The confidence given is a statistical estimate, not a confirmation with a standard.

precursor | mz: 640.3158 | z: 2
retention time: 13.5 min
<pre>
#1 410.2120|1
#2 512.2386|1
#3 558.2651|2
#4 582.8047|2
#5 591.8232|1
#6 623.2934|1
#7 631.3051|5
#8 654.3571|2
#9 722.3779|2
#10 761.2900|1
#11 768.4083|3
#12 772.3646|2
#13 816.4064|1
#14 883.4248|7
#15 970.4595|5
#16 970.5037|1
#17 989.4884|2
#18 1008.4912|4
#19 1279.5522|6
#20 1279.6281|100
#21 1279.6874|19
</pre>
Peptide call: DNTRAPIDSYK
Probability correct: 99%
Molecular formula: C54H86N16O20; Calculated mass: 1278.6204 Da; Explained intensity: 75%; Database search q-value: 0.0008; Measured neutral mass: 1278.617 Da; Residues whose order the peaks leave open: N2-A5, P6-I7, Y10-K11
Peak assignments:
parent	1279.6281
b8	883.4248
parent-H2O 2+	631.3051
b9	970.4595
b7	768.4083
b5	558.2651
y10 2+	582.8047
y6	722.3779
y4	512.2386

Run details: Sample details: organism: Oncorhynchus mykiss. Proteins were proteolysed with trypsin. Instrument for these spectra: timsTOF Pro.